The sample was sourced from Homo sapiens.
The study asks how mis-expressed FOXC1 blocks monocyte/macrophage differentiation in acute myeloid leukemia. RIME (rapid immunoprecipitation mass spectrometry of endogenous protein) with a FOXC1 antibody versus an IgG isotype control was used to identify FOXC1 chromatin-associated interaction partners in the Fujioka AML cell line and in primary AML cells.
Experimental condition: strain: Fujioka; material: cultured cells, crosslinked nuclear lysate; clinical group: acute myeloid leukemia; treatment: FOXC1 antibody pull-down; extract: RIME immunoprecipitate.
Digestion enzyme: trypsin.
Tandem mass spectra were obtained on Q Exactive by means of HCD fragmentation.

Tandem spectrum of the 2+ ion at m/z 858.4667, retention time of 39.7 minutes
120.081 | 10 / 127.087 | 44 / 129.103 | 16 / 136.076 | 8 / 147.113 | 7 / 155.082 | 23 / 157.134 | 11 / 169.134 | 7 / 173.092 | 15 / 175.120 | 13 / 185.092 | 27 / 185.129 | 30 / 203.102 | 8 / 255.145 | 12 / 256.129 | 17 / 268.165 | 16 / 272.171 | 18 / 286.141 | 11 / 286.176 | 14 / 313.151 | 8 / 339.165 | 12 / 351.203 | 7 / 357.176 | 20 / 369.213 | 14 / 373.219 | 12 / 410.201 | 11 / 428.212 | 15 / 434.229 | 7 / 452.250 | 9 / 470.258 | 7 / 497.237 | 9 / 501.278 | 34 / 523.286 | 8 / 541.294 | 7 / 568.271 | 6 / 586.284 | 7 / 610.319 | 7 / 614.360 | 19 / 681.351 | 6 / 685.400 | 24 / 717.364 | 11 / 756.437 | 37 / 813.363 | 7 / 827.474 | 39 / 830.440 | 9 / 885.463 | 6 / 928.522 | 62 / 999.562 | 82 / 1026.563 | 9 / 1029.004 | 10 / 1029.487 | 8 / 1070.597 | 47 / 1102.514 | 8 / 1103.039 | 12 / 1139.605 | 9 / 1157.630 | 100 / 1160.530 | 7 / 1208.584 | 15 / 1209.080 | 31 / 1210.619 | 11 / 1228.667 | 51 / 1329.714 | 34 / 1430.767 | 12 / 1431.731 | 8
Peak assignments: 175.120 -> y1; 272.171 -> y2; 373.219 -> y3; 501.278 -> y5; 614.360 -> y6; 685.400 -> y7; 756.437 -> y8; 827.474 -> y9; 928.522 -> y10; 999.562 -> y11; 1070.597 -> y12; 1157.630 -> y13; 1228.667 -> y14; 1329.714 -> y15; 1430.767 -> y16; 185.129 -> b2; 286.176 -> b3; 255.145 -> y2-NH3; 268.165 -> b3-H2O; 369.213 -> b4-H2O; 470.258 -> b5-H2O; 541.294 -> b6-H2O; 157.134 -> a2; 155.082 -> internal AT-H2O; 173.092 -> internal AT; 185.092 -> internal TT-H2O; 203.102 -> internal TT
Possible identities: {"IATTTASAATAAAIGATPR": 0.99}
Mods: none | Formula: C72H126N22O26 | Monoisotopic mass: 1714.9214 Da | Explained intensity: 65% | Bond coverage: 16 of 18 | Source protein: Nuclear mitotic apparatus protein 1 (NUMA1, Q14980) | Measured neutral mass: 1714.919 Da | Order not fixed by the main ion series: I1-A2, G15-A16